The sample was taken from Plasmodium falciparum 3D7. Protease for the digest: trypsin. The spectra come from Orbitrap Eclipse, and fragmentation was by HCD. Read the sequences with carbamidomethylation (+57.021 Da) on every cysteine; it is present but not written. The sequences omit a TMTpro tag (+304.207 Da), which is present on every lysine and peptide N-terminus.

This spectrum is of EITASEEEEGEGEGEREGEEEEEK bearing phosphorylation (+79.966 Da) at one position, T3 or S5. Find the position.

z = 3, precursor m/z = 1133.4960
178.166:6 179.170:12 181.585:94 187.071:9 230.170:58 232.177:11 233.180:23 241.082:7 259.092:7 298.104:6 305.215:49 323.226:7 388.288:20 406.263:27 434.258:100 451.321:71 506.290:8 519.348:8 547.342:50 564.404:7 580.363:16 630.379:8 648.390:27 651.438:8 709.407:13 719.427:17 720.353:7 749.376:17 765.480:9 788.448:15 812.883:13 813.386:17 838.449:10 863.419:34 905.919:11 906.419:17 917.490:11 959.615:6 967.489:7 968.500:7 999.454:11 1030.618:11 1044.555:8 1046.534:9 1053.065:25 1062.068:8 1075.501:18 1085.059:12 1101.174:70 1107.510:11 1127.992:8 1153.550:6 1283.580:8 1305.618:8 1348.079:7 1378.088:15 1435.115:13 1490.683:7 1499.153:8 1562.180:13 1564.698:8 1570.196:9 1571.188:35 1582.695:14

Judged by b3 at 648.390 and b4 at 719.427, the fit is to S5 and not to T3. Modification site S5, peptide EITAS[+79.9663]EEEEGEGEGEREGEEEEEK.

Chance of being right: 99%
Ions assigned: 451.321 y1; 580.363 y2; 709.407 y3; 838.449 y4; 967.489 y5; 1153.550 y7; 812.883 y11(2+); 905.919 y13(2+); 1127.992 y17(2+); 434.258 b1; 547.342 b2; 648.390 b3; 719.427 b4; 630.379 b3-18; 788.448 b5-98; 917.490 b6-98; 1046.534 b7-98; 1490.683 b11-98; 406.263 a1; 519.348 a2; 305.215 cleaved tag; 813.386 y11(2+) iso1; 906.419 y13(2+) iso1; 968.500 y5 iso1